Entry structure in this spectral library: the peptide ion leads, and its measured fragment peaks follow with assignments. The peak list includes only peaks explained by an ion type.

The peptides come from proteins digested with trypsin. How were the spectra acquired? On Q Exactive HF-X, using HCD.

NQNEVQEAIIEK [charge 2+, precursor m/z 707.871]
129.104	21	y1-H2O
130.088	14	y1-NH3
147.115	37	y1
226.085	73	b2-NH3
243.112	100	b2
258.148	26	y2-H2O
276.159	39	y2
340.129	13	b3-NH3
357.155	17	b3
389.245	65	y3
469.176	17	b4-NH3
486.200	32	b4
502.330	23	y4
573.369	30	y5
641.843	17	y11-H2O^2+
702.413	30	y6
813.443	23	y7-NH3
830.473	66	y7
929.540	59	y8
1058.584	35	y9
1155.602	13	y10-NH3
1172.629	83	y10
Confidence: almost certain, 99%